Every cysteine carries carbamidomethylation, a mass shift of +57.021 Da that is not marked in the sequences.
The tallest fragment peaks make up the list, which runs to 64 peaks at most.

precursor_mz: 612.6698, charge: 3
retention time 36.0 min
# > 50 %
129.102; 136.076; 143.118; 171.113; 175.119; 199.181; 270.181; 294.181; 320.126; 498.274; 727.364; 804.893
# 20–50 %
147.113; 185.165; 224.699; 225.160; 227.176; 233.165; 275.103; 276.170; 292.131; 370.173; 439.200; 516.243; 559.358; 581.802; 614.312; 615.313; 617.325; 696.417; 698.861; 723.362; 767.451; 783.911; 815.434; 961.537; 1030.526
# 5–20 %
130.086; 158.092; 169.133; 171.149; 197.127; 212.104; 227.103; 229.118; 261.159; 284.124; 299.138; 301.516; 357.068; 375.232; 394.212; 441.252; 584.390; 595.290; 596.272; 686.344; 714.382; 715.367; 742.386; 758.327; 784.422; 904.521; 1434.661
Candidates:
1) VAVIGYGSQGHAHALSLR	99%
Formula: C81H130N26O23; Calculated monoisotopic mass: 1834.9802 Da; Precursor mass error: +4.0 ppm; Intensity explained: 36%; Observed mass: 1834.988 Da; Residues whose order the peaks leave open: V1-A2, G7-Q9, A14-L15, S16-L17
Assignments:
mz,ion
175.119,y1
375.232,y3
559.358,y5
696.417,y6
767.451,y7
904.521,y8
961.537,y9
617.325,y12(2+)
698.861,y13(2+)
727.364,y14(2+)
783.911,y15(2+)
171.113,b2
270.181,b3
158.092,y1-17
143.118,a2
136.076,Y immonium

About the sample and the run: Sample: Streptomyces peucetius subsp. caesius. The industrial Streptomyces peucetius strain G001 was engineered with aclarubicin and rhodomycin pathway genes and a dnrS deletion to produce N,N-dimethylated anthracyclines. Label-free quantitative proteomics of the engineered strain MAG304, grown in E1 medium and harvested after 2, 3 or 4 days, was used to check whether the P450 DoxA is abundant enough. Digested with trypsin. Precursors were fragmented using HCD; instrument: Q Exactive HF.